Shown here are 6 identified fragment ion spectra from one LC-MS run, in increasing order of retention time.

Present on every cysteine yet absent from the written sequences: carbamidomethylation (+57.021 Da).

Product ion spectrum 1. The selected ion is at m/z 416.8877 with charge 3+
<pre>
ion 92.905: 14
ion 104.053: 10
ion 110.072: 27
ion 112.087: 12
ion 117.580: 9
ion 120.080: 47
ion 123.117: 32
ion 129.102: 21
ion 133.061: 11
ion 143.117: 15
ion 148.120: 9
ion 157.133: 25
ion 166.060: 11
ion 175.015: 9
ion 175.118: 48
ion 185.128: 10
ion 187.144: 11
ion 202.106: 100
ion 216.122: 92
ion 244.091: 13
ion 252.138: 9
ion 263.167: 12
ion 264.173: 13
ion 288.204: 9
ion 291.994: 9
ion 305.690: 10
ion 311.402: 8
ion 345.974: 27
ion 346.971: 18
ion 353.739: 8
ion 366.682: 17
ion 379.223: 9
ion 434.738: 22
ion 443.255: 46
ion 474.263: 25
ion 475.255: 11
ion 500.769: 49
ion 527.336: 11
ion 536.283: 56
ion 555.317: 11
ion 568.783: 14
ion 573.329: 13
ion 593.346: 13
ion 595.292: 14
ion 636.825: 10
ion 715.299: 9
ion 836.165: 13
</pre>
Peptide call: LADQFM[Oxidation]PVRR - 90%
Calculated monoisotopic mass: 1247.6445 Da | Precursor error: -2.6 ppm
Peak identities:
<pre>
ion 92.905: 14 ?
ion 104.053: 10 imm. M
ion 110.072: 27 ?
ion 112.087: 12 imm. R-NH3
ion 117.580: 9 ?
ion 120.080: 47 imm. F
ion 123.117: 32 ?
ion 129.102: 21 ?
ion 133.061: 11 ?
ion 143.117: 15 ?
ion 148.120: 9 ?
ion 157.133: 25 a(2)
ion 166.060: 11 ?
ion 175.015: 9 ?
ion 175.118: 48 y(1)
ion 185.128: 10 b(2)
ion 187.144: 11 ?
ion 202.106: 100 ?
ion 216.122: 92 ?
ion 244.091: 13 ?
ion 252.138: 9 ?
ion 263.167: 12 ?
ion 264.173: 13 y(4)^2
ion 288.204: 9 ?
ion 291.994: 9 ?
ion 305.690: 10 ?
ion 311.402: 8 ?
ion 345.974: 27 ?
ion 346.971: 18 ?
ion 353.739: 8 ?
ion 366.682: 17 ?
ion 379.223: 9 ?
ion 434.738: 22 ?
ion 443.255: 46 y(7)-CH4SO^2
ion 474.263: 25 ?
ion 475.255: 11 y(7)^2
ion 500.769: 49 ?
ion 527.336: 11 y(4)
ion 536.283: 56 ?
ion 555.317: 11 ?
ion 568.783: 14 ?
ion 573.329: 13 ?
ion 593.346: 13 ?
ion 595.292: 14 ?
ion 636.825: 10 ?
ion 715.299: 9 ?
ion 836.165: 13 ?
</pre>

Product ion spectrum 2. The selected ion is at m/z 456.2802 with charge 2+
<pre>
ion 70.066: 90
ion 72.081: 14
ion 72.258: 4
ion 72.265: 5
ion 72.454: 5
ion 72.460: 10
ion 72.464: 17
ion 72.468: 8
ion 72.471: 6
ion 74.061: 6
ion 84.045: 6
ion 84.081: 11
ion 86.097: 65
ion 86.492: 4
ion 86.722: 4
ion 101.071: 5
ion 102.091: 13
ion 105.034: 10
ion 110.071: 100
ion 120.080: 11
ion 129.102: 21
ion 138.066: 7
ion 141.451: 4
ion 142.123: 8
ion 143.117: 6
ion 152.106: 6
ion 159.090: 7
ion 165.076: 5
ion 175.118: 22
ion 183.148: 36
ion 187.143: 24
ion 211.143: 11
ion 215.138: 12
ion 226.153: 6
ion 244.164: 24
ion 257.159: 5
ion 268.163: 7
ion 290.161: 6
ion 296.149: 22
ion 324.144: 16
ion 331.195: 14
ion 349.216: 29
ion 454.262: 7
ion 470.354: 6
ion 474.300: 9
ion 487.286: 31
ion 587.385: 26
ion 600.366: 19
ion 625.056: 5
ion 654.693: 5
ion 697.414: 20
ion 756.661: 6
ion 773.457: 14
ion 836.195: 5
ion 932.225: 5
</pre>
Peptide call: LTPLGVSPK - 99%
Calculated monoisotopic mass: 910.5488 Da | Precursor error: -3.2 ppm
Peak identities:
<pre>
ion 70.066: 90 imm. P
ion 72.081: 14 imm. V
ion 72.258: 4 ?
ion 72.265: 5 ?
ion 72.454: 5 ?
ion 72.460: 10 ?
ion 72.464: 17 ?
ion 72.468: 8 ?
ion 72.471: 6 ?
ion 74.061: 6 imm. T
ion 84.045: 6 ?
ion 84.081: 11 imm. K-NH3
ion 86.097: 65 imm. L/I
ion 86.492: 4 ?
ion 86.722: 4 ?
ion 101.071: 5 ?
ion 102.091: 13 ?
ion 105.034: 10 ?
ion 110.071: 100 ?
ion 120.080: 11 ?
ion 129.102: 21 y(1)-H2O
ion 138.066: 7 ?
ion 141.451: 4 ?
ion 142.123: 8 ?
ion 143.117: 6 ?
ion 152.106: 6 ?
ion 159.090: 7 ?
ion 165.076: 5 ?
ion 175.118: 22 ?
ion 183.148: 36 ?
ion 187.143: 24 a(2)
ion 211.143: 11 ?
ion 215.138: 12 b(2)
ion 226.153: 6 y(2)-H2O
ion 244.164: 24 y(2)
ion 257.159: 5 ?
ion 268.163: 7 int PLG
ion 290.161: 6 ?
ion 296.149: 22 ?
ion 324.144: 16 ?
ion 331.195: 14 y(3)
ion 349.216: 29 y(7)^2
ion 454.262: 7 int PLGVS
ion 470.354: 6 ?
ion 474.300: 9 ?
ion 487.286: 31 y(5)
ion 587.385: 26 ?
ion 600.366: 19 y(6)
ion 625.056: 5 ?
ion 654.693: 5 ?
ion 697.414: 20 y(7)
ion 756.661: 6 ?
ion 773.457: 14 ?
ion 836.195: 5 ?
ion 932.225: 5 ?
</pre>

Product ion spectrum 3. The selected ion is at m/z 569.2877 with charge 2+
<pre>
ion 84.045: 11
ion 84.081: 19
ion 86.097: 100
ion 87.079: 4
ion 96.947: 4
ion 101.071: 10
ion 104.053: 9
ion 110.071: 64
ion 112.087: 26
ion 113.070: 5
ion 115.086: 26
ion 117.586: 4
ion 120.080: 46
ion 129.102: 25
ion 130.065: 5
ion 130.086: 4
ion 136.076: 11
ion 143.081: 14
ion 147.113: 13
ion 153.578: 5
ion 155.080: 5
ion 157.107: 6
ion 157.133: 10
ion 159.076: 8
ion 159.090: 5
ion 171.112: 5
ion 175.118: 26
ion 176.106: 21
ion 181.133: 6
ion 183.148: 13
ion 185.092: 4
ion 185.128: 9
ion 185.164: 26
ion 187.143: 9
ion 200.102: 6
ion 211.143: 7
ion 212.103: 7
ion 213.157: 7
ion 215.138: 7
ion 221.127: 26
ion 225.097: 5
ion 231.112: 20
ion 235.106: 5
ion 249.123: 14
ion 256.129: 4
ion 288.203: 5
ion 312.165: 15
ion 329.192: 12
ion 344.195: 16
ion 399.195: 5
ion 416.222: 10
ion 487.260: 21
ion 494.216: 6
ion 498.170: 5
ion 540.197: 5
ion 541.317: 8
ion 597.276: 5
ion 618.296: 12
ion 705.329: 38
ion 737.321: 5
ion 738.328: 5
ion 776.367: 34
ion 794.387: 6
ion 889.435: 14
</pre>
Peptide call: FTLASMASPGR - 99%
Calculated monoisotopic mass: 1136.5648 Da | Precursor error: -3.5 ppm
Peak identities:
<pre>
ion 84.045: 11 ?
ion 84.081: 19 ?
ion 86.097: 100 imm. L/I
ion 87.079: 4 ?
ion 96.947: 4 ?
ion 101.071: 10 ?
ion 104.053: 9 imm. M
ion 110.071: 64 ?
ion 112.087: 26 imm. R-NH3
ion 113.070: 5 ?
ion 115.086: 26 ?
ion 117.586: 4 ?
ion 120.080: 46 imm. F
ion 129.102: 25 ?
ion 130.065: 5 ?
ion 130.086: 4 ?
ion 136.076: 11 ?
ion 143.081: 14 ?
ion 147.113: 13 ?
ion 153.578: 5 ?
ion 155.080: 5 int PG
ion 157.107: 6 y(1)-H2O
ion 157.133: 10 int LA-CO
ion 159.076: 8 int AS
ion 159.090: 5 ?
ion 171.112: 5 ?
ion 175.118: 26 y(1)
ion 176.106: 21 ?
ion 181.133: 6 ?
ion 183.148: 13 ?
ion 185.092: 4 int SP
ion 185.128: 9 int LA
ion 185.164: 26 ?
ion 187.143: 9 int TL-CO
ion 200.102: 6 ?
ion 211.143: 7 ?
ion 212.103: 7 ?
ion 213.157: 7 ?
ion 215.138: 7 int TL
ion 221.127: 26 a(2)
ion 225.097: 5 ?
ion 231.112: 20 b(2)-H2O
ion 235.106: 5 ?
ion 249.123: 14 b(2)
ion 256.129: 4 int ASP
ion 288.203: 5 ?
ion 312.165: 15 y(3)-NH3
ion 329.192: 12 y(3)
ion 344.195: 16 b(3)-H2O
ion 399.195: 5 y(4)-NH3
ion 416.222: 10 y(4)
ion 487.260: 21 y(5)
ion 494.216: 6 ?
ion 498.170: 5 ?
ion 540.197: 5 ?
ion 541.317: 8 ?
ion 597.276: 5 ?
ion 618.296: 12 y(6)
ion 705.329: 38 y(7)
ion 737.321: 5 ?
ion 738.328: 5 ?
ion 776.367: 34 y(8)
ion 794.387: 6 ?
ion 889.435: 14 ?
</pre>

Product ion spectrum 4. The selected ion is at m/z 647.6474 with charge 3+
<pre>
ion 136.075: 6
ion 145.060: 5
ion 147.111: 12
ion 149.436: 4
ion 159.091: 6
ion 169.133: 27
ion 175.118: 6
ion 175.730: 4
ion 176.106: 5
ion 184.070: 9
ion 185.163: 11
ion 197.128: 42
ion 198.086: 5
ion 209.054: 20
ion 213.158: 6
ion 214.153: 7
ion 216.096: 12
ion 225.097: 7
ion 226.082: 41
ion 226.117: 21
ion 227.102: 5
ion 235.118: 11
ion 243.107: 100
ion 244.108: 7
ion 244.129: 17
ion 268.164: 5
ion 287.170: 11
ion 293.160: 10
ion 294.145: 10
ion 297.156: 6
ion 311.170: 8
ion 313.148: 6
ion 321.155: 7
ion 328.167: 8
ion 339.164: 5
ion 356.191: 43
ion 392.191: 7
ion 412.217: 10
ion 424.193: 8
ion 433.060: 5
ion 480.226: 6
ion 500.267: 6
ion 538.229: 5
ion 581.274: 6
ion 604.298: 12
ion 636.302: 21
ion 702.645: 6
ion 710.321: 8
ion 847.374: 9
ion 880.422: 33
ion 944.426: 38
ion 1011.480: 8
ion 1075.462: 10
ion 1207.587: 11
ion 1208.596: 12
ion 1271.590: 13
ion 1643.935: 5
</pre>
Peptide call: NQIVSGAPVMPHETWM[Oxidation]K - 99%
Calculated monoisotopic mass: 1939.9284 Da | Precursor error: -4.2 ppm
Peak identities:
<pre>
ion 136.075: 6 ?
ion 145.060: 5 int SG
ion 147.111: 12 y(1)
ion 149.436: 4 ?
ion 159.091: 6 imm. W
ion 169.133: 27 int PV-CO
ion 175.118: 6 ?
ion 175.730: 4 ?
ion 176.106: 5 ?
ion 184.070: 9 ?
ion 185.163: 11 int IV-CO
ion 197.128: 42 int PV
ion 198.086: 5 int SGA-H2O
ion 209.054: 20 ?
ion 213.158: 6 int IV
ion 214.153: 7 ?
ion 216.096: 12 int SGA
ion 225.097: 7 b(2)-H2O
ion 226.082: 41 b(2)-NH3
ion 226.117: 21 int GAP
ion 227.102: 5 ?
ion 235.118: 11 int PH
ion 243.107: 100 b(2)
ion 244.108: 7 b(2) isotope
ion 244.129: 17 int VSG
ion 268.164: 5 int APV
ion 287.170: 11 ?
ion 293.160: 10 ?
ion 294.145: 10 y(2)
ion 297.156: 6 ?
ion 311.170: 8 ?
ion 313.148: 6 int SGAP
ion 321.155: 7 ?
ion 328.167: 8 int PVM
ion 339.164: 5 b(3)-NH3
ion 356.191: 43 b(3)
ion 392.191: 7 y(6)-CH4SO^2
ion 412.217: 10 ?
ion 424.193: 8 y(6)^2
ion 433.060: 5 ?
ion 480.226: 6 y(3)
ion 500.267: 6 ?
ion 538.229: 5 y(8)^2
ion 581.274: 6 y(4)
ion 604.298: 12 y(10)-CH4SO^2
ion 636.302: 21 y(10)^2
ion 702.645: 6 ?
ion 710.321: 8 y(5)
ion 847.374: 9 y(6)
ion 880.422: 33 y(7)-CH4SO
ion 944.426: 38 y(7)
ion 1011.480: 8 ?
ion 1075.462: 10 y(8)
ion 1207.587: 11 y(10)-CH4SO
ion 1208.596: 12 y(10)-CH4SO isotope
ion 1271.590: 13 y(10)
ion 1643.935: 5 ?
</pre>

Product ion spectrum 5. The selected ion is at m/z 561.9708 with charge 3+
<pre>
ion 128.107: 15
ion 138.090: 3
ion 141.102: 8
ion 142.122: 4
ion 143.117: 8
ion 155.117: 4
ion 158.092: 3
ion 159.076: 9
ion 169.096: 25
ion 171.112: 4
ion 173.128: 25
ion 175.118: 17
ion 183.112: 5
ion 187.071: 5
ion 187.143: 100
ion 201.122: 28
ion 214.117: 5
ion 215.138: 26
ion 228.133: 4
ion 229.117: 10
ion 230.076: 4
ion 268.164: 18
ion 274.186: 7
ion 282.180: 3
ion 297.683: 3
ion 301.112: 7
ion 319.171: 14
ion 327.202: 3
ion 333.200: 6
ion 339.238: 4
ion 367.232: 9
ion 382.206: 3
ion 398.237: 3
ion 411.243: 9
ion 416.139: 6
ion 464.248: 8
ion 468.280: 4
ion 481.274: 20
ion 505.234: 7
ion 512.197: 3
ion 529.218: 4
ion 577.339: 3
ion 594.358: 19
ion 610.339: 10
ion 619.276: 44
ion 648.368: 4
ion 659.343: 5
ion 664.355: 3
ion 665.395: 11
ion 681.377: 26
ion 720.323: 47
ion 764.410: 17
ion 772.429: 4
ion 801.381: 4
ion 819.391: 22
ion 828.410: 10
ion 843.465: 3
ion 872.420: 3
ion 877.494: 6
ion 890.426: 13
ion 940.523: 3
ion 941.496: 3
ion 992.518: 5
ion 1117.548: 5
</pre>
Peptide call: VTPAVVNIAVTGGGEGSR - 99%
Calculated monoisotopic mass: 1682.8951 Da | Precursor error: -2.7 ppm
Peak identities:
<pre>
ion 128.107: 15 ?
ion 138.090: 3 ?
ion 141.102: 8 ?
ion 142.122: 4 ?
ion 143.117: 8 ?
ion 155.117: 4 ?
ion 158.092: 3 y(1)-NH3
ion 159.076: 9 ?
ion 169.096: 25 ?
ion 171.112: 4 ?
ion 173.128: 25 a(2)
ion 175.118: 17 y(1)
ion 183.112: 5 b(2)-H2O
ion 187.071: 5 ?
ion 187.143: 100 ?
ion 201.122: 28 b(2)
ion 214.117: 5 ?
ion 215.138: 26 ?
ion 228.133: 4 ?
ion 229.117: 10 ?
ion 230.076: 4 ?
ion 268.164: 18 int PAV
ion 274.186: 7 ?
ion 282.180: 3 ?
ion 297.683: 3 ?
ion 301.112: 7 int GGGE
ion 319.171: 14 y(3)
ion 327.202: 3 int VNI
ion 333.200: 6 ?
ion 339.238: 4 ?
ion 367.232: 9 int PAVV
ion 382.206: 3 ?
ion 398.237: 3 int VNIA
ion 411.243: 9 ?
ion 416.139: 6 ?
ion 464.248: 8 ?
ion 468.280: 4 b(5)
ion 481.274: 20 int PAVVN
ion 505.234: 7 y(5)
ion 512.197: 3 ?
ion 529.218: 4 ?
ion 577.339: 3 ?
ion 594.358: 19 int PAVVNI
ion 610.339: 10 ?
ion 619.276: 44 y(7)
ion 648.368: 4 ?
ion 659.343: 5 ?
ion 664.355: 3 ?
ion 665.395: 11 ?
ion 681.377: 26 ?
ion 720.323: 47 y(8)
ion 764.410: 17 ?
ion 772.429: 4 ?
ion 801.381: 4 y(9)-H2O
ion 819.391: 22 y(9)
ion 828.410: 10 ?
ion 843.465: 3 ?
ion 872.420: 3 y(10)-H2O
ion 877.494: 6 ?
ion 890.426: 13 y(10)
ion 940.523: 3 ?
ion 941.496: 3 ?
ion 992.518: 5 ?
ion 1117.548: 5 y(12)
</pre>
Apparently also in the isolation window: TLLDANDLM[Oxidation]AQAHVR, 3+, precursor 561.95. Ions: 215.14 is b(2); 274.19 is y(2); 411.24 is y(3); 610.34 is y(5); 681.38 is y(6); 828.41 is y(7); 941.50 is y(8)

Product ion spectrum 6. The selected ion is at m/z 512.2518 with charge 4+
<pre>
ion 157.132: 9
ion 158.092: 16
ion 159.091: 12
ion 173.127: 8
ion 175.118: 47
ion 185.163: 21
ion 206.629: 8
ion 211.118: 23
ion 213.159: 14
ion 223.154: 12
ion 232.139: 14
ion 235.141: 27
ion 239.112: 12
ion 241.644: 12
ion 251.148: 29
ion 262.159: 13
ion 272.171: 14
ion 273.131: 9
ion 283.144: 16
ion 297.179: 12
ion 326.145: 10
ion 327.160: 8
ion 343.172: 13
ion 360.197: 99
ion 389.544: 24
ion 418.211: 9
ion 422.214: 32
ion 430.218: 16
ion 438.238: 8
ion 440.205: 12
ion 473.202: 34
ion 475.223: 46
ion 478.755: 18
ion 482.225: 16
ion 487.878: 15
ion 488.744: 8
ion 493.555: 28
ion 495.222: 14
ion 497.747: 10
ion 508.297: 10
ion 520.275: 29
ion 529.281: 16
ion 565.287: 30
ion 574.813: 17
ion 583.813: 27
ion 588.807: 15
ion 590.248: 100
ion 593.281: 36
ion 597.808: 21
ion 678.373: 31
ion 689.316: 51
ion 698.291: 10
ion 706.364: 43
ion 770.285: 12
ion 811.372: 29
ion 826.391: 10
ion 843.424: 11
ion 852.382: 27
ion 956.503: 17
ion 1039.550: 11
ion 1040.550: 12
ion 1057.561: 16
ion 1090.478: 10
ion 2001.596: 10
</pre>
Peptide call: RSWYLHLTHYVDDQGR - 99%
Calculated monoisotopic mass: 2044.9868 Da | Precursor error: -4.2 ppm
Peak identities:
<pre>
ion 157.132: 9 ?
ion 158.092: 16 y(1)-NH3
ion 159.091: 12 imm. W
ion 173.127: 8 ?
ion 175.118: 47 y(1)
ion 185.163: 21 ?
ion 206.629: 8 ?
ion 211.118: 23 int TH-CO
ion 213.159: 14 ?
ion 223.154: 12 int LH-CO
ion 232.139: 14 y(2)
ion 235.141: 27 ?
ion 239.112: 12 int TH
ion 241.644: 12 ?
ion 251.148: 29 int LH
ion 262.159: 13 ?
ion 272.171: 14 ?
ion 273.131: 9 ?
ion 283.144: 16 ?
ion 297.179: 12 ?
ion 326.145: 10 ?
ion 327.160: 8 ?
ion 343.172: 13 y(3)-NH3
ion 360.197: 99 y(3)
ion 389.544: 24 ?
ion 418.211: 9 ?
ion 422.214: 32 b(6)^2
ion 430.218: 16 b(3)
ion 438.238: 8 ?
ion 440.205: 12 ?
ion 473.202: 34 ?
ion 475.223: 46 y(4)
ion 478.755: 18 b(7)^2
ion 482.225: 16 ?
ion 487.878: 15 ?
ion 488.744: 8 ?
ion 493.555: 28 ?
ion 495.222: 14 y(8)^2
ion 497.747: 10 ?
ion 508.297: 10 ?
ion 520.275: 29 b(8)-H2O^2
ion 529.281: 16 b(8)^2
ion 565.287: 30 a(4)
ion 574.813: 17 ?
ion 583.813: 27 ?
ion 588.807: 15 b(9)-H2O^2
ion 590.248: 100 y(5)
ion 593.281: 36 b(4)
ion 597.808: 21 b(9)^2
ion 678.373: 31 ?
ion 689.316: 51 y(6)
ion 698.291: 10 ?
ion 706.364: 43 b(5)
ion 770.285: 12 ?
ion 811.372: 29 ?
ion 826.391: 10 b(6)-NH3
ion 843.424: 11 b(6)
ion 852.382: 27 y(7)
ion 956.503: 17 b(7)
ion 1039.550: 11 b(8)-H2O
ion 1040.550: 12 b(8)-H2O isotope
ion 1057.561: 16 b(8)
ion 1090.478: 10 y(9)
ion 2001.596: 10 ?
</pre>

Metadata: This one is from Nitrospira moscoviensis. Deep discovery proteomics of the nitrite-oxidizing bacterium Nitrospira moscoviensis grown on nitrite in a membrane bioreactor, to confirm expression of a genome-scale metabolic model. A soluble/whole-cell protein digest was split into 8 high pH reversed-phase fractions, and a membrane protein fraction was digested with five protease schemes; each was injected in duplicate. Sample details: run type: fraction series; strain: M-1; genome: NZ_CP011801.1; material: cells; medium: NOB mineral salts medium with nitrite; setting: membrane bioreactor, steady state; extract: soluble protein fraction, high pH reversed-phase fractionated; fraction: high pH fraction 6. The peptides come from proteins digested with trypsin. MS instrument: Q Exactive.